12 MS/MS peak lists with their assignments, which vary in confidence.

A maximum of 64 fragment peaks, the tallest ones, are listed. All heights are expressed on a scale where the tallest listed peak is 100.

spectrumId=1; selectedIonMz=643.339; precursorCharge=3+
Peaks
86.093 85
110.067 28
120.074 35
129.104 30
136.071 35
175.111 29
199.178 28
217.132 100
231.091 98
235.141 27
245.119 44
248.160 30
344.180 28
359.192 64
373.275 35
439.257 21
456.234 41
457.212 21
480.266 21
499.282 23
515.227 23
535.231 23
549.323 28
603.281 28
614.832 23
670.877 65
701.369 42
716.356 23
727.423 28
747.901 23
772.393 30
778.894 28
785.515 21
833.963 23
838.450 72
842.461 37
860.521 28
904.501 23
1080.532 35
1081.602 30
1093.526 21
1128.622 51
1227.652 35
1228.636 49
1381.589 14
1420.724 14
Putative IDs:
1. MLTELLFELHVAATPDK, high
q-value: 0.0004 | Neutral mass: 1926.995 Da
Peak annotations: y3 (359.192), y8 (838.450), y12 2+ (670.877), y13 2+ (727.423), y15 2+ (842.461), b10 (1227.652), b15 2+ (833.963), y1-H2O (129.104), y2-NH3 (245.119), b4-H2O (457.212)

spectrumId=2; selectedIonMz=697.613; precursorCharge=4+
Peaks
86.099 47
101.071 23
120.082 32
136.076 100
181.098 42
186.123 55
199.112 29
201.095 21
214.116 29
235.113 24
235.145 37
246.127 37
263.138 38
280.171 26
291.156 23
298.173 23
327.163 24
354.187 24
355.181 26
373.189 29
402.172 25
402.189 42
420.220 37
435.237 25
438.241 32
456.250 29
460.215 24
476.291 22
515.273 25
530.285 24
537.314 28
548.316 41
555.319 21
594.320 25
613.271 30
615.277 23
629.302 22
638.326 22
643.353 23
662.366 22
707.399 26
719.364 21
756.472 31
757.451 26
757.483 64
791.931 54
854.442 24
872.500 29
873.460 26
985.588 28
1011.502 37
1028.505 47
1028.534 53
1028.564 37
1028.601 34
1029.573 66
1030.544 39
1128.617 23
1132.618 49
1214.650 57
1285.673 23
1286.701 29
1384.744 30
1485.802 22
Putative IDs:
1. NVASVC[+57.0215]LQIGYPTVASVPHSIINGYK, high
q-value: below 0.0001 | Neutral mass: 2786.423 Da
Peak annotations: y5 (594.320), y6 (707.399), y9 (1028.564), y11 (1214.650), y12 (1285.673), y12 2+ (643.353), y13 (1384.744), y14 (1485.802), y15 2+ (791.931), y16 2+ (873.460), b2 (214.116), y9-NH3 (1011.502), y10-H2O 2+ (555.319), b6-H2O (613.271), a2 (186.123), PTV internal (298.173), VC[+57.0215]L internal (373.189), PHSII internal (548.316), imm(L/I) (86.099), imm(Q) (101.071), imm(Y) (136.076)

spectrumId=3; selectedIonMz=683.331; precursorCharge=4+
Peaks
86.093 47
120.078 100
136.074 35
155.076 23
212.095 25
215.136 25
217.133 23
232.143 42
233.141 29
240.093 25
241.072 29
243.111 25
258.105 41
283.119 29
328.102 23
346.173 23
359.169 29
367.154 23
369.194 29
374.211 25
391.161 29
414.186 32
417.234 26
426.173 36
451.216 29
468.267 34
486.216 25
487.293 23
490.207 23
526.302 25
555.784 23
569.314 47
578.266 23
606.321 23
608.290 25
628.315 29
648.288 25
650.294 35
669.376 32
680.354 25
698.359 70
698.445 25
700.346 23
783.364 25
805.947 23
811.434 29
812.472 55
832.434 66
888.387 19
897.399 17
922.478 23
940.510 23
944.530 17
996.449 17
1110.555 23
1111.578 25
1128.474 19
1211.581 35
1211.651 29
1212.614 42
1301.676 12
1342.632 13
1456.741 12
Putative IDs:
1. EGAFDGAASVQELMLTGNQLETVHGR, high
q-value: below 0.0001 | Neutral mass: 2729.295 Da
Peak annotations: y2 (232.143), y3 (369.194), y4 (468.267), y5 (569.314), y6 (698.359), y7 (811.434), y10 (1110.555), y10 2+ (555.784), y11 2+ (606.321), b3 (258.105), y6-H2O (680.354), y8-NH3 (922.478), GAFD internal (391.161), imm(F) (120.078)

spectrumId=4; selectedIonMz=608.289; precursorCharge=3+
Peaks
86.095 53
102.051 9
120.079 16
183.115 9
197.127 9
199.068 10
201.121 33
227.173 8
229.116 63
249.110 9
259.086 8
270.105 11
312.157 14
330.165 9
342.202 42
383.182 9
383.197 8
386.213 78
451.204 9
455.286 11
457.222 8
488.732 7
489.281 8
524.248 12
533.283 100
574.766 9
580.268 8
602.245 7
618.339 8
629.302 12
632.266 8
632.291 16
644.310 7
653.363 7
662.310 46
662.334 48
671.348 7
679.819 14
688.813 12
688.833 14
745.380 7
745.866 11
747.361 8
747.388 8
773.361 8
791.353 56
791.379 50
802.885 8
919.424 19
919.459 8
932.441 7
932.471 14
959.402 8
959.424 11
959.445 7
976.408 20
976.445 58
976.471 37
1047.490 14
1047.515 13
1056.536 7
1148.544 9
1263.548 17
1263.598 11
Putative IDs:
1. LSGGGTGFVAGNVC[+57.0215]VGSGAR, low
Neutral mass: 1821.845 Da
Peak annotations: y9 (919.424), y10 (976.471), y10 2+ (488.732), y11 (1047.490), y11 2+ (524.248), b2 (201.121), y10-NH3 (959.445), y16-H2O 2+ (745.866), y18-H2O 2+ (802.885), b2-H2O (183.115), imm(L/I) (86.095), imm(F) (120.079)

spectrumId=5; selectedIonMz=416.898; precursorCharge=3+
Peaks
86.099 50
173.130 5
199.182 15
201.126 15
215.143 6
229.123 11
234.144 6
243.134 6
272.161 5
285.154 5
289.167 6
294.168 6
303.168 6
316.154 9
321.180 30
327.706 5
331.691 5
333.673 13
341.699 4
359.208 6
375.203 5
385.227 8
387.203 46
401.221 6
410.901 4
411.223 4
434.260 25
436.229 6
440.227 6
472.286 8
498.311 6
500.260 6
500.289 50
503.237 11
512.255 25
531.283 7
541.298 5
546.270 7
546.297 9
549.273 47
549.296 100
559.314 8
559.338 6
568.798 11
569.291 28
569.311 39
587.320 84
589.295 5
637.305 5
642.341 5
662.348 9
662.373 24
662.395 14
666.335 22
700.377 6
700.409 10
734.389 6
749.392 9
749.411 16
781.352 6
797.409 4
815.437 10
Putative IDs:
1. RTELSIDISSK, very high
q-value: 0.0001 | Neutral mass: 1247.672 Da
Peak annotations: y2 (234.144), y3 (321.180), y4 (434.260), y5 (549.296), y6 (662.373), y6 2+ (331.691), y7 (749.411), y7 2+ (375.203), b3 (387.203), b4 (500.289), b5 (587.320), b5 2+ (294.168), b6 (700.409), b7 (815.437), y3-H2O (303.168), y5-H2O (531.283), b5-H2O (569.311), b5-H2O 2+ (285.154), b6-H2O 2+ (341.699), b7-H2O (797.409), a3 (359.208), parent-H2O 3+ (410.901), parent-NH3 3+ (411.223), LS-CO internal (173.130), LS internal (201.126), EL-CO internal (215.143), EL internal (243.134), SID internal (316.154), imm(L/I) (86.099)

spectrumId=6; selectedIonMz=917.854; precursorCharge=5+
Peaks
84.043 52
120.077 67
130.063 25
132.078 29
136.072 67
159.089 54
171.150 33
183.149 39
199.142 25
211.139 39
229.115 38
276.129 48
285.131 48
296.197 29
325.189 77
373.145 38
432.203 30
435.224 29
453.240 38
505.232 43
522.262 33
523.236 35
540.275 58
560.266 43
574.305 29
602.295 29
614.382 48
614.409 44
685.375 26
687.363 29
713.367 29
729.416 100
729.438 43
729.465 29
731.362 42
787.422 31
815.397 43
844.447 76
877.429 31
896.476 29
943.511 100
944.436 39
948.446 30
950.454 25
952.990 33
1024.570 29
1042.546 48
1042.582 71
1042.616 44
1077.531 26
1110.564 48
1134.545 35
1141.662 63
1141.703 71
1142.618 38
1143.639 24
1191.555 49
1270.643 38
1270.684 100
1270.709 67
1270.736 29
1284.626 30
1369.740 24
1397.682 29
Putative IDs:
1. VVPLNQSFQENYAGIFHFQFWQYGEWVEVVVDDRLPTK, high
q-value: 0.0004 | Neutral mass: 4584.234 Da
Peak annotations: y5 (614.409), y6 (729.416), y7 (844.447), y8 (943.511), y9 (1042.582), y10 (1141.662), y11 (1270.709), y12 2+ (685.375), y16 2+ (952.990), b2 (199.142), b3 (296.197), b19 2+ (1110.564), y9-H2O (1024.570), a2 (171.150), FHF internal (432.203), PLNQS internal (540.275), imm(W) (159.089)

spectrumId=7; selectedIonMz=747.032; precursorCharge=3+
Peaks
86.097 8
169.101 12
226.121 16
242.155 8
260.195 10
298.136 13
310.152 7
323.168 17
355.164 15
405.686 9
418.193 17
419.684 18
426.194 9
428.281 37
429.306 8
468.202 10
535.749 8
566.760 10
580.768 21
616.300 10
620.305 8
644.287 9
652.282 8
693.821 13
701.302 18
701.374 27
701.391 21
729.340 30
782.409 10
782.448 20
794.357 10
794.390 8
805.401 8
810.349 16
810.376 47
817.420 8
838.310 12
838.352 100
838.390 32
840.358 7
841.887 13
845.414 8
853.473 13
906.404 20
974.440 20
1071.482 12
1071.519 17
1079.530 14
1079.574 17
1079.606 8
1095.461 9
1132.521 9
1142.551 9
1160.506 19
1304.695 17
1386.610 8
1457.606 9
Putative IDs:
1. TC[+57.0215]RPEGHPPQPEAPQEPALK, very high
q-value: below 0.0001 | Neutral mass: 2238.074 Da
Peak annotations: y2 (260.195), y4 (428.281), y7 (782.448), y8 (853.473), y10 (1079.574), y12 (1304.695), y13 2+ (701.374), b3 (418.193), b5 (644.287), b6 (701.302), b7 (838.352), b7 2+ (419.684), b8 2+ (468.202), b10 (1160.506), b10 2+ (580.768), b12 (1386.610), b12 2+ (693.821), b13 2+ (729.340), b15 2+ (841.887), b16 2+ (906.404), PPQ internal (323.168), PPQPEA internal (620.305), imm(L/I) (86.097)

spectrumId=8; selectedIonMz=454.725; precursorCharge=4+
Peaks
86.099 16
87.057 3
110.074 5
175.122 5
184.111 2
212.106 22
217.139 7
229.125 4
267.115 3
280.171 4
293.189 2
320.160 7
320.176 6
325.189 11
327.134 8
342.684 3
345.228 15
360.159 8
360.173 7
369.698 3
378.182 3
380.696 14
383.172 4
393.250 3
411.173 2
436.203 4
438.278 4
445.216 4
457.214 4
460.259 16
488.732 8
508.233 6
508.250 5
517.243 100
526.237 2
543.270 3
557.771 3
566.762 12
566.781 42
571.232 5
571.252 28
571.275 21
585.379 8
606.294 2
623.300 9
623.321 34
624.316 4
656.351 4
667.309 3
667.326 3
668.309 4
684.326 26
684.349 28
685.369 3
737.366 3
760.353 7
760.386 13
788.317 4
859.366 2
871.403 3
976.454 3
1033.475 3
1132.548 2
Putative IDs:
1. IMDPNIVGSEHYDVAR, very high
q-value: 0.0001 | Neutral mass: 1814.871 Da
Peak annotations: y1 (175.122), y3 (345.228), y4 (460.259), y5 (623.321), y6 (760.386), y6 2+ (380.696), y7 2+ (445.216), y8 (976.454), y8 2+ (488.732), y9 (1033.475), y9 2+ (517.243), y10 (1132.548), y10 2+ (566.781), y10 3+ (378.182), b3 (360.159), b4 (457.214), b5 (571.252), b6 (684.349), y2-NH3 (229.125), y5-NH3 (606.294), y7-H2O (871.403), y7-H2O 2+ (436.203), y9-H2O 2+ (508.233), y10-H2O 2+ (557.771), b6-NH3 (667.309), a2 (217.139), a6 (656.351), PN-CO internal (184.111), PN internal (212.106), PNI internal (325.189), DPN internal (327.134), imm(L/I) (86.099), imm(N) (87.057), imm(H) (110.074)

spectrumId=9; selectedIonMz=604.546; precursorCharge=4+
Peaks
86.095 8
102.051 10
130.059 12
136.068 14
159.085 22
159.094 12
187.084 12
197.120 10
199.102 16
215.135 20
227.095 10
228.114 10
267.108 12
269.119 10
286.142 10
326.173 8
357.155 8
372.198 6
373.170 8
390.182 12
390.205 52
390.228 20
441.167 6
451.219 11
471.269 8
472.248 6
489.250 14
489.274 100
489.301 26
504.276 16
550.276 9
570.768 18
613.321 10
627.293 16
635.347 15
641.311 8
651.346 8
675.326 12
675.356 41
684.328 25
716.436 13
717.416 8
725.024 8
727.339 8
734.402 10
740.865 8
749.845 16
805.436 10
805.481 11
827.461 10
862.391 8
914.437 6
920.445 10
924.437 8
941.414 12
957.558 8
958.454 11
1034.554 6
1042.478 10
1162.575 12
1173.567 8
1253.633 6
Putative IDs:
1. ELPEVTNSVFHEINMWVSQR, high
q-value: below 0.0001 | Neutral mass: 2414.155 Da
Peak annotations: y3 (390.205), y4 (489.274), y5 (675.356), y7 (920.445), y9 (1162.575), y15 2+ (924.437), y18 3+ (725.024), b11 (1253.633), y3-H2O (372.198), y4-H2O (471.269), y4-NH3 (472.248), y10-H2O 2+ (641.311), b4-H2O (451.219), b6-H2O (651.346), b15-NH3 2+ (862.391), a2 (215.135), PEV internal (326.173), imm(L/I) (86.095), imm(W) (159.094)

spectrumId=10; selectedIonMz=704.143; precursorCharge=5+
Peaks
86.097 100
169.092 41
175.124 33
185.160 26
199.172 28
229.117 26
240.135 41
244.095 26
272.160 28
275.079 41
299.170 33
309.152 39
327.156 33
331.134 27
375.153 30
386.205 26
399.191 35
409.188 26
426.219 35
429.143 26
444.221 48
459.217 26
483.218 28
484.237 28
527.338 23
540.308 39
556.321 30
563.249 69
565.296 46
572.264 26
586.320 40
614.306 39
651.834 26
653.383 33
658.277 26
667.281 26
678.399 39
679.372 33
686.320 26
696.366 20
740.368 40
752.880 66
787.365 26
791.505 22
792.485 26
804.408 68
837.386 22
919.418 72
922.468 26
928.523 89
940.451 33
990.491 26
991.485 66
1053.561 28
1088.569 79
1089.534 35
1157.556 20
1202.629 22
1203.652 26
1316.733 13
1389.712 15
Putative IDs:
1. SAGDLGIAVC[+57.0215]NVPAASVEETADSTLC[+57.0215]HILNLYR, low
Neutral mass: 3515.679 Da
Peak annotations: y4 (565.296), y5 (678.399), y7 (928.523), y8 (1088.569), y11 (1389.712), y12 2+ (752.880), b7 (614.306), b12 (1157.556), b6-H2O (483.218), a7 (586.320), PAA internal (240.135), imm(L/I) (86.097)

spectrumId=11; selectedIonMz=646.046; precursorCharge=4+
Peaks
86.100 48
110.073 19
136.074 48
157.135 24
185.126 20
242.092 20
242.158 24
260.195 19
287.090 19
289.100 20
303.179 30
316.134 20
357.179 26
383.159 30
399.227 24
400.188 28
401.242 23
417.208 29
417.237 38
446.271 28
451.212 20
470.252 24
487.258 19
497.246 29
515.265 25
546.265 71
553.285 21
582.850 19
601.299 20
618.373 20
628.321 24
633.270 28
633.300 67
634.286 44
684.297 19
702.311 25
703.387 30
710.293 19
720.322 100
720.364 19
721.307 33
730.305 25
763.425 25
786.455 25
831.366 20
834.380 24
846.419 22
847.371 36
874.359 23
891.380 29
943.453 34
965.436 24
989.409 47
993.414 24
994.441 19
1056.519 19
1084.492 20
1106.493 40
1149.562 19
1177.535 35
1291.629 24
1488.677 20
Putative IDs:
1. IAYSDEVRNELLGDDGNSSENQR, high
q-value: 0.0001 | Neutral mass: 2580.155 Da
Peak annotations: y2 (303.179), y4 (546.265), y5 (633.300), y6 (720.322), y7 (834.380), y8 (891.380), b2 (185.126), b10 (1177.535), y3-NH3 (400.188), y6-H2O (702.311), y8-NH3 (874.359), y9-NH3 (989.409), y17-NH3 2+ (943.453), b4-H2O (417.208), a2 (157.135), NEL internal (357.179), imm(Y) (136.074)

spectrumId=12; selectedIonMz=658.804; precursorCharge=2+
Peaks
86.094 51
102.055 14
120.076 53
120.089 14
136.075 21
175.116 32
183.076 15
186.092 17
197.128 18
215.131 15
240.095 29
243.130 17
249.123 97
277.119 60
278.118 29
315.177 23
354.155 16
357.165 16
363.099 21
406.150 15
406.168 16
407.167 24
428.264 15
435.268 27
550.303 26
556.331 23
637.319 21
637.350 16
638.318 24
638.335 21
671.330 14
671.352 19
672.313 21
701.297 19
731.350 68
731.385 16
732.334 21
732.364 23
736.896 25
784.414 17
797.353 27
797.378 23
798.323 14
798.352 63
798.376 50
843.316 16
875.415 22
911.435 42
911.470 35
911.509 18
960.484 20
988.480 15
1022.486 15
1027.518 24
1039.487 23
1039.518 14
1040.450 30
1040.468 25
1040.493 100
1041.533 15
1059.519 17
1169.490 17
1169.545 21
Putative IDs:
1. FEELC[+57.0215]SDLFR via the M+1 peak, moderate
2. FEEEC[+57.0215]RKYR, very low
Neutral mass: 1315.593 Da (M+1 peak)
Peak annotations for the first candidate: y1 (175.116), y3 (435.268), y4 (550.303), y5 (637.319), y6 (797.353), y8 (1039.487), b2 (277.119), b3 (406.168), a2 (249.123), imm(L/I) (86.094), imm(E) (102.055), y5 iso1 (638.318), y6 iso1 (798.352)

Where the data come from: Sample source (organism): Homo sapiens. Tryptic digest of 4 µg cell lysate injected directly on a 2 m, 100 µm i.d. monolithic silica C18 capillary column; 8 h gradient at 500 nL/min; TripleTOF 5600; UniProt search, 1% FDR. Proteolysis: trypsin. What were the spectra measured on? TripleTOF 5600.